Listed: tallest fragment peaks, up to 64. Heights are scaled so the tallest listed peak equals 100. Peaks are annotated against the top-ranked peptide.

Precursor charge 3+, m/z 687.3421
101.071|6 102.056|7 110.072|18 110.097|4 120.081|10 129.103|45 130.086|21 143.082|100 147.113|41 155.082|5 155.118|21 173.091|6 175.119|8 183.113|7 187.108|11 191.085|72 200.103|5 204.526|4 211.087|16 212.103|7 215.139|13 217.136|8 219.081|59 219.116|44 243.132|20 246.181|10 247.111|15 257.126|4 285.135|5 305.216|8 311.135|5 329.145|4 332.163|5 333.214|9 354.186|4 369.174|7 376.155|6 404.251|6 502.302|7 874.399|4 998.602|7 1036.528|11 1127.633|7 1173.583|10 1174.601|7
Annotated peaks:
| m/z | ion |
|---|---|
| 191.085 | a2 |
| 219.081 | b2 |
| 129.103 | y1-H2O |
| 147.113 | y1 |
| 130.086 | y1-NH3 |
| 110.072 | immonium H |
| 1036.528 | y9 |
| 120.081 | immonium F |
| 1173.583 | y10 |
| 246.181 | y2 |
| 333.214 | y3 |
| 102.056 | immonium E |
| 101.071 | immonium Q |
| 404.251 | y4 |
| 200.103 | int AGA |
| 332.163 | b3 |
| 257.126 | int GAAG |
| 329.145 | int EAGA |
Sequences that fit: {"SMIEAGAAGVHFEDQLASVK": "90%"}
Modified residues: none | Mass error: +0.0 ppm | Explained intensity: 49% | Bond coverage: 8 of 19 | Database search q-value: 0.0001 | Protein's organism: Cupriavidus necator | Measured neutral mass: 2059.004 Da | Order not fixed by the main ion series: S1-M2, E4-V10, F12-L16

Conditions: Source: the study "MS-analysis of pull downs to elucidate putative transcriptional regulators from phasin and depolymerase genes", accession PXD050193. This one is from Cupriavidus necator H16. Experimental condition: strain: Re2058/pCB113 (derived from H16); material: promoter pull-down eluate from crude protein extract; medium: mineral salts medium with canola oil and urea; treatment: promoter DNA pull-down. The protease used was trypsin. The experiment used Q Exactive HF as its mass spectrometer. Fragments with a clear isotope pattern were recalculated as singly charged ions.